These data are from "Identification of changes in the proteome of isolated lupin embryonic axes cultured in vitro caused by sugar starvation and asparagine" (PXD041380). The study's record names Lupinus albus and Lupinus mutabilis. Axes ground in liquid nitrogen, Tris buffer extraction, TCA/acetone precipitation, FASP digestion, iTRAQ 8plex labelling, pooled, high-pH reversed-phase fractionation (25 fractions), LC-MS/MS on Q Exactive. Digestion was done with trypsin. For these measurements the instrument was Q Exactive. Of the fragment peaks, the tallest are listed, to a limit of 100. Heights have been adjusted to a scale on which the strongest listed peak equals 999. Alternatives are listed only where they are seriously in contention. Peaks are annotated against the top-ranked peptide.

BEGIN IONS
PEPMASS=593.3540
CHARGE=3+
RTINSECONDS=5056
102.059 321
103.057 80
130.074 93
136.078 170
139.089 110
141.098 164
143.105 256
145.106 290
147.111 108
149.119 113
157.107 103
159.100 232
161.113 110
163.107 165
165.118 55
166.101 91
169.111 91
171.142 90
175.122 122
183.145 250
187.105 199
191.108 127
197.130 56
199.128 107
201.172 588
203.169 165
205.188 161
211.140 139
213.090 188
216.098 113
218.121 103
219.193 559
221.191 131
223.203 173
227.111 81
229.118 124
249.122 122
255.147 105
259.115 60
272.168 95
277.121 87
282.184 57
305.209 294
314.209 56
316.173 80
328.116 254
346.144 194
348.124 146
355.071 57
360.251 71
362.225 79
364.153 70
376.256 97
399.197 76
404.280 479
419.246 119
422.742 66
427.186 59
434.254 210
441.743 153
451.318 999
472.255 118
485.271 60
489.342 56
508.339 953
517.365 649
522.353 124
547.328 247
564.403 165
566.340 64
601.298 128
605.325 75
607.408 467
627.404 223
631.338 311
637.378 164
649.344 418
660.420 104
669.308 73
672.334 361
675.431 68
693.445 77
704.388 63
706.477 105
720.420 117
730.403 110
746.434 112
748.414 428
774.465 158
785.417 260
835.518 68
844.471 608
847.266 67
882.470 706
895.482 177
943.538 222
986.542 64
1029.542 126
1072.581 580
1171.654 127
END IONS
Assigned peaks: y1 +K[+304.2054] 451.32, y2 +G 508.34, y3 +V 607.41, y4 +V 706.48, y5 +E 835.52, b1 +[+304.2054]-V 404.28, b2 +L 517.37, b5 +PDD 844.47, b6 +V 943.54, b7 +E 1072.58, b8 +V 1171.65, PDD internal 328.12
Putative IDs:
#1 [+304.2054]-VLPDDVEVVGK[+304.2054] [99%]
Theoretical neutral mass: 1777.0447 Da | Explained intensity: 29% | Cleavages seen: 8 of 10 | Precursor neutral mass: 1777.040 Da | Order not fixed by the main ion series: P3-D5
Probably co-isolated: [+304.2054]-GGETVFPLAEEAPR [z=3] - y5 601.30, b4 649.34, y6 672.33, b5 748.41, y7 785.42, y8 882.47, b6 895.48, y9 1029.54